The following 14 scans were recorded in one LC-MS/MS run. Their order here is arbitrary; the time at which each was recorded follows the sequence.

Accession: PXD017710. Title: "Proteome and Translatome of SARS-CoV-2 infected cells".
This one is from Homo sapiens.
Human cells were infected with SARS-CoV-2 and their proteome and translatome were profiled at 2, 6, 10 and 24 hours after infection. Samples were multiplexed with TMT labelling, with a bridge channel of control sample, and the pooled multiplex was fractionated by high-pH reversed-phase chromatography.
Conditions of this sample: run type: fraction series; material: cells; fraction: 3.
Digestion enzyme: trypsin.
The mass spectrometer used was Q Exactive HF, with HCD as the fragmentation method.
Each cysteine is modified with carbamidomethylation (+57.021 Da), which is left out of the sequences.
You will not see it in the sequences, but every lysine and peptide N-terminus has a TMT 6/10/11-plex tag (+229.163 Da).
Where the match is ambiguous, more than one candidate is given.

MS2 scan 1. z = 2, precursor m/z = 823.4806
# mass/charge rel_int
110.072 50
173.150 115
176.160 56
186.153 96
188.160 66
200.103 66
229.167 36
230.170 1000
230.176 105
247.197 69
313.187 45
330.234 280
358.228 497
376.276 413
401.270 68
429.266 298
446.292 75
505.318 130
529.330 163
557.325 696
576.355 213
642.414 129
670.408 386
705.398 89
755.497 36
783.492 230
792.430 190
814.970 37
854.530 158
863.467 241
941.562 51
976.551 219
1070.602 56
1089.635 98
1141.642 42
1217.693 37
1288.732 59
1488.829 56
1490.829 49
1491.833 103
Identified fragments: 200.103 internal AQ, 230.170 whole tag, 313.187 internal AQI, 330.234 a1, 358.228 b1, 376.276 y1, 401.270 a2, 429.266 b2, 505.318 y2, 529.330 a3, 557.325 b3, 576.355 y3, 642.414 a4, 670.408 b4, 705.398 y4, 755.497 a5, 783.492 b5, 792.430 y5, 814.970 parent-NH3 2+, 854.530 b6, 863.467 y6, 941.562 b7, 976.551 y7, 1070.602 b8, 1089.635 y8, 1141.642 b9, 1217.693 y9, 1288.732 y10
Leading candidate: QAQILASEAEK - near certain
RT: 53.0 min

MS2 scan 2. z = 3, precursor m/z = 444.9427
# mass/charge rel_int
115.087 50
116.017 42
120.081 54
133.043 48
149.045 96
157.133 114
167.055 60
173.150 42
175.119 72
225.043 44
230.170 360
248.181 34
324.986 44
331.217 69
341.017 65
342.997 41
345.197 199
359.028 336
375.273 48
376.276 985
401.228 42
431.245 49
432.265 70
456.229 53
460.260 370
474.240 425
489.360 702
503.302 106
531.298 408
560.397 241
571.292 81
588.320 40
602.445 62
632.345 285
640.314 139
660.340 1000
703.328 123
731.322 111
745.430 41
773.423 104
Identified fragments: 230.170 whole tag, 331.217 b1, 376.276 y1, 432.265 a2, 460.260 b2, 489.360 y2, 503.302 a3, 531.298 b3, 560.397 y3, 632.345 a4, 660.340 b4, 745.430 a5, 773.423 b5
Leading candidate: TEAEIALK - near certain
RT: 58.2 min

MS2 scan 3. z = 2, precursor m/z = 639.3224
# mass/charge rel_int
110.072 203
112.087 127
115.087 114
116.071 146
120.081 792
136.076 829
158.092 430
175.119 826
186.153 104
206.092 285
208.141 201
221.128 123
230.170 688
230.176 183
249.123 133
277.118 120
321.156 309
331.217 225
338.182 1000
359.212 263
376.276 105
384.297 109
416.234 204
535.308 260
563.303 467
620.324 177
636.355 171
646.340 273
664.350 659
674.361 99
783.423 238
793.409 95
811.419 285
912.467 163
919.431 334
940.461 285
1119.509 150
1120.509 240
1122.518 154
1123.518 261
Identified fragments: 112.087 imm(R-NH3), 120.081 imm(F), 136.076 imm(Y), 158.092 y1-NH3, 175.119 y1, 221.128 internal FT-CO, 230.170 whole tag, 249.123 internal FT, 277.118 internal FE, 321.156 y2-NH3, 331.217 a1, 338.182 y2, 359.212 b1, 416.234 b2, 535.308 a3, 563.303 b3, 636.355 a4, 646.340 b4-H2O, 664.350 b4, 783.423 a5, 793.409 b5-H2O, 811.419 b5, 912.467 a6, 919.431 y7, 940.461 b6
Leading candidate: EGFTFEYR - near certain
RT: 66.3 min

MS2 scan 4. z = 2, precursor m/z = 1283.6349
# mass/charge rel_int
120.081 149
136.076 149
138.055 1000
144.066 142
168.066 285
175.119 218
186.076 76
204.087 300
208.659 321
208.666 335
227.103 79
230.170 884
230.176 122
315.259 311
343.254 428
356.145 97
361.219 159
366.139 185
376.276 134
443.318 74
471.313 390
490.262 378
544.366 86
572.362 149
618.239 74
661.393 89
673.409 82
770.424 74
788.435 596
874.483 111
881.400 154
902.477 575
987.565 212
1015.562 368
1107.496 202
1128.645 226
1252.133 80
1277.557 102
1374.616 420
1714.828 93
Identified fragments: 120.081 imm(F), 175.119 y1, 227.103 internal PE, 230.170 whole tag, 315.259 a1, 343.254 b1, 356.145 internal PEE, 361.219 y3, 443.318 a2, 471.313 b2, 490.262 y4, 544.366 a3, 572.362 b3, 618.239 internal PEEFD, 673.409 b4, 770.424 b5-H2O, 788.435 b5, 874.483 a6, 881.400 y7, 902.477 b6, 987.565 a7, 1015.562 b7, 1107.496 y9, 1128.645 b8, 1277.557 y11-CH4SO, 1374.616 y12-CH4SO, 1714.828 y15-CH4SO
Leading candidate: LQTTDNLLPM[Oxidation]SPEEFDEVSR - near certain
RT: 104.6 min

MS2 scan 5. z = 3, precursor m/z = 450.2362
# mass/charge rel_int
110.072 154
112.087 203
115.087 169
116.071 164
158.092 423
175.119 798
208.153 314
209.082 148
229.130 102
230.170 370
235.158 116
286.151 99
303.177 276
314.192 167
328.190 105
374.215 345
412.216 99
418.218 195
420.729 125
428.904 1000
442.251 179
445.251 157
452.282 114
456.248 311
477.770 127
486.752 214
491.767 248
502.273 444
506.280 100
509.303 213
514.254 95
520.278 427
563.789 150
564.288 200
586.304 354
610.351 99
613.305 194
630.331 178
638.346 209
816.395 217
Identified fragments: 112.087 imm(R-NH3), 158.092 y1-NH3, 175.119 y1, 229.130 y2-NH3, 230.170 whole tag, 286.151 y3-NH3, 303.177 y3, 374.215 y4, 428.904 parent-CH4SO 3+, 445.251 y5, 486.752 y10 2+, 502.273 y6, 613.305 y7-NH3, 630.331 y7, 816.395 y9
Leading candidate: M[Oxidation]RGEQGAAGAR - near certain
RT: 6.4 min

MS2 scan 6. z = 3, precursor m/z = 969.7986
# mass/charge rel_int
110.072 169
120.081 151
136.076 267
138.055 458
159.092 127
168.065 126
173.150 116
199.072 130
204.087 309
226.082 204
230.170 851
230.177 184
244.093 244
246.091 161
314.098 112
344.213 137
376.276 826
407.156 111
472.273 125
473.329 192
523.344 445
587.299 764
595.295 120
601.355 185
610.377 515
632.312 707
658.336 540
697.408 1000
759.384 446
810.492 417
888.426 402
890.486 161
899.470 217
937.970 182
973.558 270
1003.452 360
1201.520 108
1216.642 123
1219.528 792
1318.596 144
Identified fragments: 120.081 imm(F), 136.076 imm(Y), 230.170 whole tag, 244.093 internal QD, 246.091 internal NM, 344.213 b1, 376.276 y1, 407.156 internal NEY, 472.273 b2, 523.344 y2, 587.299 b3, 610.377 y3, 658.336 b4, 697.408 y4, 759.384 b5, 810.492 y5, 888.426 b6, 973.558 y6, 1003.452 b7, 1201.520 b9-H2O, 1216.642 y8, 1219.528 b9, 1318.596 b10
Leading candidate: NQDATEDTDVQNMNEYLSSFK - near certain
RT: 108.1 min

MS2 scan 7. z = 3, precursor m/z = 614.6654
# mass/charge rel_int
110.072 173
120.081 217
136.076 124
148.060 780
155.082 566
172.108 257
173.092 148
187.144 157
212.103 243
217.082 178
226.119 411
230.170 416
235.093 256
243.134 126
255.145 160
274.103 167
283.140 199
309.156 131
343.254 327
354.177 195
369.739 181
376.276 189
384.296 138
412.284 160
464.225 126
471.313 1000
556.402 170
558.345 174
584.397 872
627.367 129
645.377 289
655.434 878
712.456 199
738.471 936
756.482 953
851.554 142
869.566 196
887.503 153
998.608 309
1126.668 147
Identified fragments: 148.060 y1, 155.082 internal GP, 173.092 internal AT, 212.103 internal GPG, 217.082 y2-H2O, 226.119 internal AGP, 230.170 whole tag, 235.093 y2, 243.134 internal LE, 274.103 y3-H2O, 283.140 internal AGPG, 343.254 b1, 354.177 internal PGAAG, 471.313 b2, 556.402 a3, 584.397 b3, 655.434 b4, 738.471 b5-H2O, 756.482 b5, 851.554 b6-H2O, 869.566 b6, 998.608 b7, 1126.668 b9
Leading candidate: LQLATLEAGPGAAGAGSE - near certain
RT: 102.2 min

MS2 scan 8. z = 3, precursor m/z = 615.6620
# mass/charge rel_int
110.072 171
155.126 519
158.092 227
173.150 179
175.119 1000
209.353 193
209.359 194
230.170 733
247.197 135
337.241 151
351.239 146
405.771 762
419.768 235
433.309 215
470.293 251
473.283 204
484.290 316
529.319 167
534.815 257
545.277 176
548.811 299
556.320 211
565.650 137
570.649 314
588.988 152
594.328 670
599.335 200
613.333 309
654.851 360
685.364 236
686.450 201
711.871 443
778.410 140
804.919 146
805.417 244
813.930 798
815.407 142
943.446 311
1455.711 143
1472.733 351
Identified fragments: 110.072 imm(H), 158.092 y1-NH3, 175.119 y1, 230.170 whole tag, 351.239 b2 2+, 419.768 b3 2+, 473.283 y4, 484.290 b4 2+, 548.811 b5 2+, 556.320 y5-CH4SO, 594.328 parent-CH4SO 3+, 613.333 b6 2+, 685.364 y6-CH4SO, 943.446 y8-CH4SO
Leading candidate: KNHEEEM[Oxidation]NALR - near certain
RT: 10.7 min

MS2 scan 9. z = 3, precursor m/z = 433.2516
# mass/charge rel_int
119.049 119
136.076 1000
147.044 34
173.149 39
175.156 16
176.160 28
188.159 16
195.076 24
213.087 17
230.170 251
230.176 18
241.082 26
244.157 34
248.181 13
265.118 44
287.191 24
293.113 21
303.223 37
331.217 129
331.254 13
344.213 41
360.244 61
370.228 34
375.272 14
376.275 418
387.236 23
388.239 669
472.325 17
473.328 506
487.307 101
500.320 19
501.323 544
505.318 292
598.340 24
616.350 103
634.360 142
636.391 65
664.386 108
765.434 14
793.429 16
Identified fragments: 136.076 imm(Y), 230.170 whole tag, 244.157 y2-H2O 2+, 265.118 internal YE-CO, 293.113 internal YE, 303.223 a1, 331.217 b1, 360.244 a2, 370.228 b2-H2O, 376.275 y1, 388.239 b2, 473.328 a3, 487.307 y2-H2O, 501.323 b3, 505.318 y2, 616.350 y3-H2O, 634.360 y3, 636.391 a4, 664.386 b4, 765.434 a5, 793.429 b5
Leading candidate: TGIYEEK - near certain
RT: 36.4 min

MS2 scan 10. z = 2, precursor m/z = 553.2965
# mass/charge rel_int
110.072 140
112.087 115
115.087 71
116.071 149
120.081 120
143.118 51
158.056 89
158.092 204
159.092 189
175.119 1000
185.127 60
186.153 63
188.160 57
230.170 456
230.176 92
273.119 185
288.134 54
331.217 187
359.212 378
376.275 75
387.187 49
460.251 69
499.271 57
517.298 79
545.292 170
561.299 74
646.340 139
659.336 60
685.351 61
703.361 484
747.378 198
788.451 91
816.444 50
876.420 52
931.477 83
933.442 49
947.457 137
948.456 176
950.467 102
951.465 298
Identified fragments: 112.087 imm(R-NH3), 158.092 y1-NH3, 159.092 imm(W), 175.119 y1, 230.170 whole tag, 273.119 y2-NH3, 288.134 internal WT, 331.217 a1, 359.212 b1, 387.187 internal TGID, 460.251 y4, 517.298 a2, 545.292 b2, 561.299 y5, 646.340 b3, 685.351 b4-H2O, 703.361 b4, 747.378 y6, 788.451 a5, 816.444 b5, 931.477 b6
Leading candidate: EWTGIDR - near certain
RT: 41.1 min

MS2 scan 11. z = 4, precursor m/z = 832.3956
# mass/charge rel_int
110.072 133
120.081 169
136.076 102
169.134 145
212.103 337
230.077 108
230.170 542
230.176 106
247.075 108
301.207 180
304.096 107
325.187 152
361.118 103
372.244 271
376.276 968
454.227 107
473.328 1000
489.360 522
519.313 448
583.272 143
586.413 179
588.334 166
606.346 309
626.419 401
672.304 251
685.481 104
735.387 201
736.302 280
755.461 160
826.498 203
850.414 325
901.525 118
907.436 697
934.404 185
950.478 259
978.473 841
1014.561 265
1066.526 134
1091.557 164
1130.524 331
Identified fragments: 110.072 imm(H), 120.081 imm(F), 230.077 internal DGG, 230.170 whole tag, 247.075 internal MD, 301.207 b1, 304.096 internal MDG, 361.118 internal MDGG, 372.244 b2, 376.276 y1, 489.360 y2, 519.313 b3, 588.334 b4-H2O, 606.346 b4, 626.419 y3, 735.387 b5, 755.461 y4, 826.498 y5, 850.414 b6, 907.436 b7, 950.478 a8, 978.473 b8, 1014.561 y7, 1091.557 b9
Leading candidate: AAFSEDGALMDGGMDLNMEQGMAEHLK - near certain
RT: 119.8 min

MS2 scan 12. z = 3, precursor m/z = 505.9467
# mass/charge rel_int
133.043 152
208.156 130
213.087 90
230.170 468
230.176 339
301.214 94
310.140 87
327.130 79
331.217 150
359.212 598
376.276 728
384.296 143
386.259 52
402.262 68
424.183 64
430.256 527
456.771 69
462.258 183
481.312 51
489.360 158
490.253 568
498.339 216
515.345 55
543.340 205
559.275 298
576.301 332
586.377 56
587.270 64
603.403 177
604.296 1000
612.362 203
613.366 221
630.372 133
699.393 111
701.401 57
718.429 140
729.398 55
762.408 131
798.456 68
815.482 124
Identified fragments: 213.087 internal PD, 230.170 whole tag, 310.140 internal PPD, 327.130 internal PDN, 331.217 a1, 359.212 b1, 376.276 y1, 424.183 internal NPPD, 456.771 y6 2+, 462.258 a2, 489.360 y2, 490.253 b2, 576.301 a3, 586.377 y3-NH3, 587.270 b3-NH3, 603.403 y3, 604.296 b3, 701.401 y4-NH3, 718.429 y4, 798.456 y5-NH3, 815.482 y5
Leading candidate: EMNPPDNIK - near certain
RT: 49.5 min

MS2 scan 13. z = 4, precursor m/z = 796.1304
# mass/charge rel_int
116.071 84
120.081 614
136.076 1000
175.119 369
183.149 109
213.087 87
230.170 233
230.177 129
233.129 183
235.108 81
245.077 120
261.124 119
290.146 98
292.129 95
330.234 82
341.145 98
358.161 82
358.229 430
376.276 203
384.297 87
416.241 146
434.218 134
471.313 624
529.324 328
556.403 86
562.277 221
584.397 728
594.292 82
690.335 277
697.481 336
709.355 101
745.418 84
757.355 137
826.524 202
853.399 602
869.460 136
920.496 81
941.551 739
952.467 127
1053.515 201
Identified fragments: 120.081 imm(F), 136.076 imm(Y), 175.119 y1, 213.087 internal DP, 230.170 whole tag, 233.129 internal PY-CO, 245.077 internal ED, 261.124 internal PY, 292.129 internal YQ, 330.234 a1, 358.161 internal IED, 358.229 b1, 434.218 y3, 471.313 b2, 556.403 a3, 562.277 y4, 584.397 b3, 690.335 y5, 697.481 b4, 826.524 b5, 853.399 y6, 941.551 b6, 952.467 y7, 1053.515 y8
Leading candidate: QLIIEDPYYGNDSDFETVYQQCVR - near certain
RT: 118.8 min

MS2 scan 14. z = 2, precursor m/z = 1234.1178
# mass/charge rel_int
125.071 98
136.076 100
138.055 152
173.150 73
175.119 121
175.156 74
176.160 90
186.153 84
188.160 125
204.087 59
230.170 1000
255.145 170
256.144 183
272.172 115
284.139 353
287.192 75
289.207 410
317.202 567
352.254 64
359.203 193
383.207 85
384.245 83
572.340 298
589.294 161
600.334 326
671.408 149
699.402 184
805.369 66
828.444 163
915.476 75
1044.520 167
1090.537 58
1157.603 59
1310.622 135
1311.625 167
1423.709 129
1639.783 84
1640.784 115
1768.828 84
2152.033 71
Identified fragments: 136.076 imm(Y), 175.119 y1, 230.170 whole tag, 255.145 y2-NH3, 256.144 internal PW-CO, 272.172 y2, 284.139 internal PW, 289.207 a1, 317.202 b1, 359.203 y3, 383.207 internal PWV, 572.340 a3, 589.294 y5, 600.334 b3, 671.408 a4, 699.402 b4, 805.369 y7, 828.444 b5, 915.476 b6, 1044.520 b7, 1090.537 y10, 1157.603 b8, 1310.622 y12, 1311.625 y12 iso1, 1423.709 y13, 1639.783 y15, 1640.784 y15 iso1, 1768.828 y16
Leading candidate: SPWVESEIGYTALSETESPR - near certain
RT: 107.8 min